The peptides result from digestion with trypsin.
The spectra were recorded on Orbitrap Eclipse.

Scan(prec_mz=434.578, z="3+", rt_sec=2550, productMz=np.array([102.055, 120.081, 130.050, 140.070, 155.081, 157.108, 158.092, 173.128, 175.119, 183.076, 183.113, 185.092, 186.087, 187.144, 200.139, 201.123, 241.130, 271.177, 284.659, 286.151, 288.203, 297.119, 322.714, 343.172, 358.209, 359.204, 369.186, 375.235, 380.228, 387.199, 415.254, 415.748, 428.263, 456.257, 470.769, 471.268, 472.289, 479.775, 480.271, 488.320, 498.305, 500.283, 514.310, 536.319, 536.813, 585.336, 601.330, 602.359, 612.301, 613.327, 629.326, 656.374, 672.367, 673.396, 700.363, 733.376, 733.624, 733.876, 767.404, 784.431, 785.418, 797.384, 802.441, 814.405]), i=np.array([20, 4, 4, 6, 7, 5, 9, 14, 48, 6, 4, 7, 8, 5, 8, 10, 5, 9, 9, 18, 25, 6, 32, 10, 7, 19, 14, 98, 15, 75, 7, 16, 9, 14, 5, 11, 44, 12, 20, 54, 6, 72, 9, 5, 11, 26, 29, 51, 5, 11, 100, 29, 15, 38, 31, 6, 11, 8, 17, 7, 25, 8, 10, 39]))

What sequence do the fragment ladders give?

Precursor record: m/z 434.578 | charge 3+ | neutral mass 1300.712 Da.

The y series is read from the C-terminus and starts from water plus a proton (19.018):
y1 175.119: +156.101 = R
y2 288.203: +113.084 = L/I
y3 375.235: +87.032 = S
y4 488.320: +113.085 = L/I
y5 602.359: +114.039 = N
y6 673.396: +71.037 = A
y7 802.441: +129.045 = E
Remainder from the last y ion to MH+: 499.28 = an unassigned stretch

b ions: N-terminus first, starting mass one proton (1.007):
b2 286.151: +285.144 = a mass that would fit E + R, or V + W
b3 387.199: +101.048 = T
b4 500.283: +113.084 = L/I
b5 629.326: +129.043 = E
b6 700.363: +71.037 = A
b7 814.405: +114.042 = N

Partial sequence: <285.144>TLEANLSLR. Read L as L or I.

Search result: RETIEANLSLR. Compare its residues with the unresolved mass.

RE accounts for the 285.144 gap (calc. 285.144).
Its calculated mass is 1300.710 Da, and the precursor gives 1300.712.

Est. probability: 99%
Assigned peaks:
102.055,imm E
157.108,y1-H2O
158.092,y1-NH3
173.128,internal LS-CO
175.119,y1
183.113,internal LS-H2O
186.087,internal AN
201.123,internal LS
271.177,y2-NH3
286.151,b2
288.203,y2
358.209,y3-NH3
359.204,a3
369.186,b3-H2O
375.235,y3
387.199,b3
472.289,a4
488.320,y4
500.283,b4
585.336,y5-NH3
601.330,a5
602.359,y5
612.301,b5-NH3
629.326,b5
656.374,y6-NH3
672.367,a6
673.396,y6
700.363,b6
784.431,y7-H2O
785.418,y7-NH3
797.384,b7-NH3
802.441,y7
814.405,b7